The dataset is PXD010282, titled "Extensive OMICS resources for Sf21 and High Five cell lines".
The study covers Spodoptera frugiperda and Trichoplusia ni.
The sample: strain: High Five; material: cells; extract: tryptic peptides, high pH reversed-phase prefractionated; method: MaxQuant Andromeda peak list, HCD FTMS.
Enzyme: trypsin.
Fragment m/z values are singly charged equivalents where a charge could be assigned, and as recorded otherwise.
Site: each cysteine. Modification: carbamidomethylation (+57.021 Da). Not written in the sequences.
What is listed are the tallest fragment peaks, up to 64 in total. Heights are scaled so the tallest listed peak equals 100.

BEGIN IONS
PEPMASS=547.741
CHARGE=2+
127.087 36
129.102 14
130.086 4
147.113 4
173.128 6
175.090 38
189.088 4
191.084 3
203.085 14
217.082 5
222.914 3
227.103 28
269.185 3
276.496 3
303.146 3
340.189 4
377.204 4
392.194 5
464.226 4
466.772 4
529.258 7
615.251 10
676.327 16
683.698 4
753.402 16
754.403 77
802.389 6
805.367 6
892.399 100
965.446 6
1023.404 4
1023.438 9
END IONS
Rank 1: AMSEFHNMK
How sure: 0.99
Bonds covered: 7 of 8; Order taken from the database: N7-M8
Ion assignments:
147.113  y1
392.194  y3
529.258  y4
676.327  y5
805.367  y6
892.399  y7
1023.438  y8
203.085  b2
129.102  y1-H2O
130.086  y1-NH3
175.090  a2
189.088  internal SE-CO
217.082  internal SE